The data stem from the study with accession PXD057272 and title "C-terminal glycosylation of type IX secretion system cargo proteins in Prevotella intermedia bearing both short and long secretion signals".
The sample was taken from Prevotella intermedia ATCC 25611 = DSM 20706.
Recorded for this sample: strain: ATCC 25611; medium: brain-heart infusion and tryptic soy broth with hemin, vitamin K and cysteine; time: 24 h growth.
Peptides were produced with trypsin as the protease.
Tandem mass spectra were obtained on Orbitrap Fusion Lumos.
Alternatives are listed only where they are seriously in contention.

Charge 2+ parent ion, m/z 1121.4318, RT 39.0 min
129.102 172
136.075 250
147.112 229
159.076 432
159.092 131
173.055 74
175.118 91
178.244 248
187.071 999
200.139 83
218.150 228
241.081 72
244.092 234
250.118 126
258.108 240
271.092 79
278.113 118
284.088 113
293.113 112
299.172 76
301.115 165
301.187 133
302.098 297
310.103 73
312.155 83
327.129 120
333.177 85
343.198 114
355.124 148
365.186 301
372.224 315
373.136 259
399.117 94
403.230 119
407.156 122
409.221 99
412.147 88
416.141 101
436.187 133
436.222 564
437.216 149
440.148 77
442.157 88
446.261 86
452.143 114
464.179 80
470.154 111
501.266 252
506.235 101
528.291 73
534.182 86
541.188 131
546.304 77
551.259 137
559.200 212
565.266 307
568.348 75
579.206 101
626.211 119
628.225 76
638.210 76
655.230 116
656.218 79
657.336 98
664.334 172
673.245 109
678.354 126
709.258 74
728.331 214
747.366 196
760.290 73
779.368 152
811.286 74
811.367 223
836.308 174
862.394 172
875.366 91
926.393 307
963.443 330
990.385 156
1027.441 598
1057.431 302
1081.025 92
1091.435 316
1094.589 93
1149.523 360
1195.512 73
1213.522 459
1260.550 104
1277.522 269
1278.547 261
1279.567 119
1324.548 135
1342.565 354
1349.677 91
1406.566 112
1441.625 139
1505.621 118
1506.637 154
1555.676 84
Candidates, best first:
  DAADGENYEWTDM[+15.9949]YEAM[+15.9949]AK (0.99)
PTMs: oxidation on M13 and oxidation on M17
Molecular formula: C94H132N22O38S2
Calculated mass: 2240.8514 Da
Mass error: -1.1 ppm
Intensity explained: 62%
Backbone bonds with an ion: 16 of 18
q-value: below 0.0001
Precursor neutral mass: 2240.849 Da
Identified fragments:
129.102,y1-H2O+
136.075,imm. Y
147.112,y1+
159.076,a2+
159.092,imm. W
187.071,b2+
200.139,y2-H2O+
218.150,y2+
244.092,internal-ADG
258.108,b3+
284.088,internal-DGE-H2O
301.115,internal-GEN
301.187,y3-CH4SO+
302.098,internal-DGE
355.124,b4-H2O+
365.186,y3+
372.224,y4-CH4SO+
373.136,b4+
407.156,internal-ENY
412.147,b5-H2O+
416.141,internal-DGEN
436.222,y4+
440.148,internal-M[+15.9949]YE
464.179,internal-GENY
501.266,y5-CH4SO+
541.188,b6-H2O+
559.200,b6+
565.266,y5+
655.230,b7-H2O+
656.218,b7-NH3+
664.334,y6-CH4SO+
673.245,b7+
728.331,y6+
811.367,y7-CH4SO+
836.308,b8+
875.366,y7+
926.393,y8-CH4SO+
990.385,y8+
1027.441,y9-CH4SO+
1091.435,y9+
1213.522,y10-CH4SO+
1277.522,y10+
1342.565,y11-CH4SO+
1406.566,y11+
1505.621,y12-CH4SO+
1506.637,y12-CH4SO+ M+1